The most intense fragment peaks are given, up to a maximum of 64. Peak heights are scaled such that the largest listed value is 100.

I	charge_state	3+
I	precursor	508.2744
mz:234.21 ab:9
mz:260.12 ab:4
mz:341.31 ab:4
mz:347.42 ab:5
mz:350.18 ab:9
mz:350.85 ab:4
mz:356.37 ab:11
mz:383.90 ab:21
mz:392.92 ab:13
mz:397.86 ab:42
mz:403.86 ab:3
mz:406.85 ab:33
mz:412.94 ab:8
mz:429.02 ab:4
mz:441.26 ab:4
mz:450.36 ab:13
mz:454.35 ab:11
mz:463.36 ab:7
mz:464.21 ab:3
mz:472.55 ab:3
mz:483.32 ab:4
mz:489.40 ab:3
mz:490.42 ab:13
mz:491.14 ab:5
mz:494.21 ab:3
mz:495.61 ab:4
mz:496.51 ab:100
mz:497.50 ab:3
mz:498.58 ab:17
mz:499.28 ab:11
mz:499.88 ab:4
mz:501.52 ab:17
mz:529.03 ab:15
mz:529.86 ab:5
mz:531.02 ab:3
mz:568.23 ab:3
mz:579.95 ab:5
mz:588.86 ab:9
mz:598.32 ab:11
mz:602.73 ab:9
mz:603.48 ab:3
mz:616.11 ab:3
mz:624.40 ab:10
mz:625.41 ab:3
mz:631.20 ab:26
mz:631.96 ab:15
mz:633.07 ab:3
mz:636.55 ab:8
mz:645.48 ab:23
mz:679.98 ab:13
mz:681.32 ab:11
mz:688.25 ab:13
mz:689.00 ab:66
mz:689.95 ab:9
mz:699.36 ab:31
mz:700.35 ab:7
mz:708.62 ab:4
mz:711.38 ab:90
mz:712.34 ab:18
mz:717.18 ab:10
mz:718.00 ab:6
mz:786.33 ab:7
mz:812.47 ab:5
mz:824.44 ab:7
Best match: KGSPLDTLSNYLSK
Probability correct: 70%
Other candidates: KGSPIDTLSNYLSK (prob. 25%)
Neutral mass: 1521.801 Da
Assignments for the leading candidate: 234.21 -> y2, 350.18 -> b7++, 356.37 -> y6++, 397.86 -> b8-H2O++, 406.85 -> b8++, 412.94 -> y7++, 450.36 -> b9++, 454.35 -> y8-H2O++, 463.36 -> y8++, 483.32 -> b5, 588.86 -> b11++, 598.32 -> b6, 624.40 -> y5, 625.41 -> y5 isotope, 645.48 -> b12++, 679.98 -> b13-H2O++, 681.32 -> b7-H2O, 689.00 -> b13++, 699.36 -> b7, 700.35 -> b7 isotope, 711.38 -> y6, 712.34 -> y6 isotope, 812.47 -> b8, 824.44 -> y7

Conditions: The sample was obtained from Magallana gigas. Sample conditions: material: gill mitochondria; extract: phosphoprotein-enriched mitochondrial proteins. enzyme=trypsin. The fragment scans are low resolution (about ±0.5 m/z).